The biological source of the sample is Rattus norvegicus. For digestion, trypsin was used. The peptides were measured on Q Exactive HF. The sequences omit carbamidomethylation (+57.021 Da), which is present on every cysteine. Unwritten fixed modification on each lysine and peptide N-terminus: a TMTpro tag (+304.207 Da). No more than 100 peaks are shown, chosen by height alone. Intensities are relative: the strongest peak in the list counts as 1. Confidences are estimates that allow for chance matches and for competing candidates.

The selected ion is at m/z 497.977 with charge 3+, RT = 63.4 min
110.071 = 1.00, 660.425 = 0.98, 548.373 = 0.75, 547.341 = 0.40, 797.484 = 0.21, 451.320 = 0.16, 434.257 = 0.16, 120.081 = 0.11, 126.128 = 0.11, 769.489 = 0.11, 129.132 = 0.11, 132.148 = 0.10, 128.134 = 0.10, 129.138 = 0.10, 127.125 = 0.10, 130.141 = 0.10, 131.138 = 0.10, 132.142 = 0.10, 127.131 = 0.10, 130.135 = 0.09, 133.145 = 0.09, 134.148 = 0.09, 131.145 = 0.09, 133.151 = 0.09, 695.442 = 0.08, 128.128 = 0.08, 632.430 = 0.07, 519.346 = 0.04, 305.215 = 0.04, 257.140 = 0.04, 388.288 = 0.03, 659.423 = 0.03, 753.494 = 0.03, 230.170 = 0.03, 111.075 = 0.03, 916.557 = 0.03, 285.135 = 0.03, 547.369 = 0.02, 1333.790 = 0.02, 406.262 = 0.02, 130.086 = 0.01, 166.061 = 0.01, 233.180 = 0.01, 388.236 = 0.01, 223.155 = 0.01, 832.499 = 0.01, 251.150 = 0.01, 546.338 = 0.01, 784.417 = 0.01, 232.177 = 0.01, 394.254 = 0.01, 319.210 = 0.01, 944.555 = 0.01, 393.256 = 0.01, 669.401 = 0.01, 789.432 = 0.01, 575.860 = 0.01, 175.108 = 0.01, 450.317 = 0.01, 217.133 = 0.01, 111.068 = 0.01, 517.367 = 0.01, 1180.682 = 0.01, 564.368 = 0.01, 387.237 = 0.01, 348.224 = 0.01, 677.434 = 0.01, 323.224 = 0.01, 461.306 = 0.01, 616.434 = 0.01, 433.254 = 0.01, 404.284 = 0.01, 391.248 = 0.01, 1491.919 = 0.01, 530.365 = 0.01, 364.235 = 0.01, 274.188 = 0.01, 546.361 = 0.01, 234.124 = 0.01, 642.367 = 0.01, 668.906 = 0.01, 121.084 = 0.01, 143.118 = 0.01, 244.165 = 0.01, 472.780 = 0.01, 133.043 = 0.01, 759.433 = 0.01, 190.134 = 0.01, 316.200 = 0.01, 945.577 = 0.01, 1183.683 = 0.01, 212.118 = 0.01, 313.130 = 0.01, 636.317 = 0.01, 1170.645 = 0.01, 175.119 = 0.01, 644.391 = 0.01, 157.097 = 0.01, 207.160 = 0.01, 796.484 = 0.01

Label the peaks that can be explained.
451.320 -> y(1), 548.373 -> y(2), 695.442 -> y(3), 348.224 -> y(3)^2+, 832.499 -> y(4), 945.577 -> y(5), 434.257 -> b(1), 547.341 -> b(2), 660.425 -> b(3), 797.484 -> b(4), 944.555 -> b(5), 472.780 -> b(5)^2+, 530.365 -> y(2)-18, 677.434 -> y(3)-18, 406.262 -> a(1), 519.346 -> a(2), 632.430 -> a(3), 769.489 -> a(4), 916.557 -> a(5), 1491.919 -> precursor, 223.155 -> internal-LH-28, 251.150 -> internal-LH, 257.140 -> internal-HF-28, 285.135 -> internal-HF, 364.235 -> internal-ILH, 110.071 -> imm(H), 120.081 -> imm(F), 305.215 -> whole tag, 126.128 -> tag reporter, 127.125 -> tag reporter, 127.131 -> tag reporter, 128.128 -> tag reporter, 128.134 -> tag reporter, 129.132 -> tag reporter, 129.138 -> tag reporter, 130.135 -> tag reporter, 130.141 -> tag reporter, 131.138 -> tag reporter, 131.145 -> tag reporter, 132.142 -> tag reporter, 132.148 -> tag reporter, 133.145 -> tag reporter, 133.151 -> tag reporter, 134.148 -> tag reporter, 111.075 -> imm(H) isotope, 121.084 -> imm(F) isotope

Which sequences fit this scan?
EILHFPK 0.99

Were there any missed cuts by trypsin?
None were missed.

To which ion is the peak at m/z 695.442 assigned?
What appears at m/z 695.442 is y(3), namely the last 3 residues (FPK), charge 1+.

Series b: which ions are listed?
b1, b2, b3, b4 and b5.